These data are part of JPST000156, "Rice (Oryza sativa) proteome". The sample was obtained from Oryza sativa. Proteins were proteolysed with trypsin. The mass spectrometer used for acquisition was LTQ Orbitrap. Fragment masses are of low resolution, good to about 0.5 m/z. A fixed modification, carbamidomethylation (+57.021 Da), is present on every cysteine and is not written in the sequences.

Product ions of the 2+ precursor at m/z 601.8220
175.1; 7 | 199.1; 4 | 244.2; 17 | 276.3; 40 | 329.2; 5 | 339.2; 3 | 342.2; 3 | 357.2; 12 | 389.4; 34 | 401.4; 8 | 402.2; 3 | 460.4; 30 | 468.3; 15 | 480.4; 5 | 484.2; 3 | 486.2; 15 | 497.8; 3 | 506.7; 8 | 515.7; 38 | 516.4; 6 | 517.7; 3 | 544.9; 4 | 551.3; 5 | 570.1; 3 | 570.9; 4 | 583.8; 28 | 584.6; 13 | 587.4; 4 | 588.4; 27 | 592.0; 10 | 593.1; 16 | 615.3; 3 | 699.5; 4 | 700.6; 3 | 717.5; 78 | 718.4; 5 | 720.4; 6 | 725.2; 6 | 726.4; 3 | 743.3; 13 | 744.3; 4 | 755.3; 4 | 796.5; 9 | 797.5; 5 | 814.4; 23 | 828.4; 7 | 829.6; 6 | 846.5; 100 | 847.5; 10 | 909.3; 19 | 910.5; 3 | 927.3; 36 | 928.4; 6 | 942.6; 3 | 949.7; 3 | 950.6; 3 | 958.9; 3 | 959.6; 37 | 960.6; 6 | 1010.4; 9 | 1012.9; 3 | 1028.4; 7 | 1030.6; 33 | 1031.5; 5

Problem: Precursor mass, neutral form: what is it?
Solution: It is 1201.629 Da, since (m/z − 1.00728) × 2 gives that value.

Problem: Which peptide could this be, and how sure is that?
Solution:
  TAALEEQALTR (confidence 0.99)

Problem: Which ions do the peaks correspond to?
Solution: y1 = 175.1, b3 = 244.2, y2 = 276.3, a4 = 329.2, b4-H2O = 339.2, b4 = 357.2, y3 = 389.4, y4 = 460.4, b5-H2O = 468.3, y8 2+ = 480.4, b5 = 486.2, y9 2+ = 515.7, y10 2+ = 551.3, y5 = 588.4, prec-H2O 2+ = 593.1, b6 = 615.3, y6-H2O = 699.5, y6 = 717.5, y6 isotope = 718.4, b7 = 743.3, b7 isotope = 744.3, b8-H2O = 796.5, b8 = 814.4, y7-H2O = 828.4, y7 = 846.5, y7 isotope = 847.5, b9-H2O = 909.3, b9 = 927.3, b9 isotope = 928.4, y8-NH3 = 942.6, y8 = 959.6, y8 isotope = 960.6, b10-H2O = 1010.4, y9 = 1030.6, y9 isotope = 1031.5

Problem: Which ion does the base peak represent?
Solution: The ion y7 accounts for m/z 846.5: the last 7 residues (EEQALTR), charge 1+.